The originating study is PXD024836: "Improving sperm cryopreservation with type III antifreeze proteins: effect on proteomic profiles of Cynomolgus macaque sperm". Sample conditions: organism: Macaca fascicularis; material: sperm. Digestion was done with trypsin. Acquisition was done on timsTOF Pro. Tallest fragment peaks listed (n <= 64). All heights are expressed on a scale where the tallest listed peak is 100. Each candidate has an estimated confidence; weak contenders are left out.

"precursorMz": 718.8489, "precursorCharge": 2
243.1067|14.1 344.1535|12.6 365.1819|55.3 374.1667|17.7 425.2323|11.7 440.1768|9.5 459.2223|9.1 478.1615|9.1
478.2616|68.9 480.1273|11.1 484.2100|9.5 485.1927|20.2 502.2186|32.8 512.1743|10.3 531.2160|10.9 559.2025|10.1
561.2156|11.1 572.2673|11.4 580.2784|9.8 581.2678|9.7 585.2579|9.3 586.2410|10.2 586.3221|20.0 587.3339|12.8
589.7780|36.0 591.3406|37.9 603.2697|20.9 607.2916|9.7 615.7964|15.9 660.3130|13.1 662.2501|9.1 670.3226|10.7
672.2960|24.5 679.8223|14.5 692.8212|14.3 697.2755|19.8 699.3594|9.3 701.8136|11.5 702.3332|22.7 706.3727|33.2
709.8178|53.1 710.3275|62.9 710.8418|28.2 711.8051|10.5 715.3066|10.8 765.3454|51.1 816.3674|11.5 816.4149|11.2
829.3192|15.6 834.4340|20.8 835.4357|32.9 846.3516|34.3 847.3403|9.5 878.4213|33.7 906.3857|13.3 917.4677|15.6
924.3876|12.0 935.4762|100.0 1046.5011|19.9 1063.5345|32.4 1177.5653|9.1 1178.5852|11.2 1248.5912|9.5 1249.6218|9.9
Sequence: TSANQTQDIIMSK
Estimated probability: 0.99
Modified residues: none; Molecular formula: C58H101N17O23S; Monoisotopic mass: 1435.6977 Da; Precursor error: -10.0 ppm; Cleavages seen: 9 of 12; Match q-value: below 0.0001; Neutral mass: 1435.683 Da
Explained peaks: 243.1067 = internal NQ, 344.1535 = internal NQT, 365.1819 = y3, 374.1667 = b4, 478.2616 = y4, 484.2100 = b5-18, 485.1927 = b5-17, 502.2186 = b5, 580.2784 = y10-18^2, 585.2579 = b6-18, 586.2410 = b6-17, 591.3406 = y5, 603.2697 = b6, 615.7964 = y11-18^2, 706.3727 = y6, 710.3275 = prec-17^2, 816.4149 = y7-18, 829.3192 = b8-17, 834.4340 = y7, 846.3516 = b8, 917.4677 = y8-18, 935.4762 = y8, 1046.5011 = y9-17, 1063.5345 = y9, 1177.5653 = y10, 1248.5912 = y11